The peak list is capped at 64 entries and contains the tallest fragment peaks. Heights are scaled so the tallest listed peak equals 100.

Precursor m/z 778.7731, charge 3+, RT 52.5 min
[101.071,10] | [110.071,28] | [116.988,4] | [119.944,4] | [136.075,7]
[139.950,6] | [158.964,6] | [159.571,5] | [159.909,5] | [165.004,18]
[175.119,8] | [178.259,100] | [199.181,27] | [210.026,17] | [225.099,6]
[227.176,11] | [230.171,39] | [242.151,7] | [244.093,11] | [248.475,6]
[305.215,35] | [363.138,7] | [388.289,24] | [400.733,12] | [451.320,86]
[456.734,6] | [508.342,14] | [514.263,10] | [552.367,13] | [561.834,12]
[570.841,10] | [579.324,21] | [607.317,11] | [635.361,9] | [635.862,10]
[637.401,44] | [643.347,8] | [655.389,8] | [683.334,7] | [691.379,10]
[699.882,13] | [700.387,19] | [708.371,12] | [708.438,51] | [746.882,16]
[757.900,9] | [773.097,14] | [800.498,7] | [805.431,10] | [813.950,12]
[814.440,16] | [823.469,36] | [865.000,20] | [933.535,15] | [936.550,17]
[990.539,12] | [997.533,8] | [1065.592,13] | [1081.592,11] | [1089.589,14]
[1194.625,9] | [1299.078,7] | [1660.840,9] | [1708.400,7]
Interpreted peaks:
y1 +K(tmtpro)	451.320
y2 +W	637.401
y3 +A	708.438
y4 +D	823.469
y5 +L	936.550
y6 +E	1065.592
y7 +E	1194.625
y11^2	990.539
b2 +LL	227.176
b5 +QDH	607.317
b6 +T	708.371
b7^2 +K(tmtpro)	570.841
b8^2 +E	635.361
b9^2 +E	699.882
b7-18^2	561.834
b11-17^2	805.431
a2	199.181
a5	579.324
precursor-17^3	773.097
int. LQ	242.151
int. QD	244.093
Q immonium	101.071
H immonium	110.071
intact tag	305.215
b8^2 isotope	635.862
b9^2 isotope	700.387
Top candidate: LLQDHTK(tmtpro)EELDAWK(tmtpro) [high, 99%]
Mods: a TMTpro tag on K7 and a TMTpro tag on K14
Elemental formula: C93[13C]14H170N22[15N]4O31
Intensity explained: 52%
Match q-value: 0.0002
Species: Mus musculus

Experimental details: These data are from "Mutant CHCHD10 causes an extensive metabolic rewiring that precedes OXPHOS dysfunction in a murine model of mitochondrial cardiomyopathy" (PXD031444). Sample: Mus musculus. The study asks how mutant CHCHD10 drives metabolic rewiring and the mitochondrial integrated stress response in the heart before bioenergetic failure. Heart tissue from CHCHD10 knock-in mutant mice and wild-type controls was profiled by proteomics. Experimental condition: material: heart. The protease used was trypsin. Peptides were fragmented with HCD and the spectra were recorded on Orbitrap Fusion Lumos.